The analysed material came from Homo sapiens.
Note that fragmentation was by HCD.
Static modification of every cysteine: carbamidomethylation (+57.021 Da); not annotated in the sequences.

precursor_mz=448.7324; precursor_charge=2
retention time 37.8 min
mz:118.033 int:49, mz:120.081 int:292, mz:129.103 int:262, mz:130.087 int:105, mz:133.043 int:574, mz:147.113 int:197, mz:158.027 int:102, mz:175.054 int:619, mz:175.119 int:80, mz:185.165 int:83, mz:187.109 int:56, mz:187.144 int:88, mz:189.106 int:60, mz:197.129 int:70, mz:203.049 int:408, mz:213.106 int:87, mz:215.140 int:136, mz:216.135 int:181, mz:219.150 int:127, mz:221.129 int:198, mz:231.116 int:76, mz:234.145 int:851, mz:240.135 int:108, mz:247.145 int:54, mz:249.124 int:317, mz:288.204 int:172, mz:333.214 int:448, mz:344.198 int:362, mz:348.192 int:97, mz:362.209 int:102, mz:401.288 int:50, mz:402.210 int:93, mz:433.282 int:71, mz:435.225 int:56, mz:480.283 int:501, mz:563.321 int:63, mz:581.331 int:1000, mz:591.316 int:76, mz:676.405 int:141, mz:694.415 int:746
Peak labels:
- 581.331: y5
- 234.145: y2
- 694.415: y6
- 175.054: a1
- 133.043: Imm-C(cam)
- 480.283: y4
- 333.214: y3
- 203.049: b1
- 344.198: int. LTF-18
- 249.124: int. TF
- 120.081: Imm-F
- 129.103: y1-18
- 221.129: int. TF-28
- 147.113: y1
- 216.135: y2-18
- 676.405: y6-18
- 215.140: int. LT
- 219.150: int. FV-28
- 130.087: y1-17
- 362.209: int. LTF
- 348.192: int. TFV
- 187.144: int. LT-28
- 231.116: int. TF-18
- 197.129: int. LT-18
- 563.321: y5-18
- 435.225: int. TFVS
- 187.109: int. VS
- 247.145: int. FV
Peptide: [+42.0106]-CLTFVSK, confident
PTMs: acetylation on the N-terminus | Precursor mass error: +3.2 ppm | Explained intensity: 89% | Cleavages seen: 6 of 6 | Source protein: Actin-related protein 2/3 complex subunit 1A (ARPC1A, Q92747) | Position in protein: 279-285 | Protein's organism: Homo sapiens | Precursor neutral mass: 895.450 Da